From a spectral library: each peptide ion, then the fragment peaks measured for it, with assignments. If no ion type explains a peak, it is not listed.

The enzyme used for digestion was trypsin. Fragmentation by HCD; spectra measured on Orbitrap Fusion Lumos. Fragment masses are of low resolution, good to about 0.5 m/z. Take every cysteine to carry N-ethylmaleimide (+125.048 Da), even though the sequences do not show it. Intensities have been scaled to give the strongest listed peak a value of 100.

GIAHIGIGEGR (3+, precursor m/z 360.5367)
110.06: 12 [H immonium]
143.08: 83 [a2]
171.09: 11 [b2]
175.17: 10 [y1]
181.17: 18 [y3^2 or b4-H2O^2]
215.07: 10 [y2-NH3]
232.21: 38 [y2]
379.03: 11 [b4]
418.08: 98 [y4]
419.54: 38 [y8^2]
455.18: 62 [y9^2]
492.23: 8 [b5]
531.10: 9 [y5]
549.03: 40 [b6]
550.00: 5 [b6+i]
588.30: 100 [y6]
662.30: 4 [b7]
701.32: 75 [y7]
702.48: 8 [y7+i]
How sure: 0.99